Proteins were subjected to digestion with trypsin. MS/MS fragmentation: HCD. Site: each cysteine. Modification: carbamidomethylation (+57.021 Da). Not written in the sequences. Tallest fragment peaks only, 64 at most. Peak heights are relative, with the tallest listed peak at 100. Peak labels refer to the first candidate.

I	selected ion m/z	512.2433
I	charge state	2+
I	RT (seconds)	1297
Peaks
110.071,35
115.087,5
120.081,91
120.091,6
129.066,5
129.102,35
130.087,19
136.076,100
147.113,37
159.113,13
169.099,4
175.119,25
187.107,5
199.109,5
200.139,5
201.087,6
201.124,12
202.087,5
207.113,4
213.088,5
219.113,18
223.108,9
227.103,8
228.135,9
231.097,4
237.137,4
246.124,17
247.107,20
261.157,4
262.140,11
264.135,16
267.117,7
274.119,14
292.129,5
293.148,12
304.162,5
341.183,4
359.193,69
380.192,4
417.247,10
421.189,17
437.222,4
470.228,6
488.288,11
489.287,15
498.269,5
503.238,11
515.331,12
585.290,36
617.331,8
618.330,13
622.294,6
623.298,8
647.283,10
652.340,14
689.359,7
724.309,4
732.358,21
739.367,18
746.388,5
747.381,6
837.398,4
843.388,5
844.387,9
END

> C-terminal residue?
Lysine (K).

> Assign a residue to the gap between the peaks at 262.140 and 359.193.
The separation is 97.053, consistent with proline (P) at residue mass 97.053.

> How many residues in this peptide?
Peptide length = 8 residues.

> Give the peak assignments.
147.113 [y1 +K]; 262.140 [y2 +D]; 359.193 [y3 +P]; 585.290 [y5 +PE]; 293.148 [y5++]; 732.358 [y6 +F]; 292.129 [b2 +QY]; 129.102 [y1-H2O]; 130.087 [y1-NH3]; 341.183 [y3-H2O]; 470.228 [y4-H2O]; 274.119 [b2-H2O]; 421.189 [b3-H2O]; 647.283 [b5-H2O]; 264.135 [a2]; 503.238 [parent-H2O++]; 199.109 [internal PE-CO]; 213.088 [internal PD]; 227.103 [internal PE]; 120.081 [immonium F]; 136.076 [immonium Y]

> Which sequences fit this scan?
QYFPEPDK
Confidence: 99%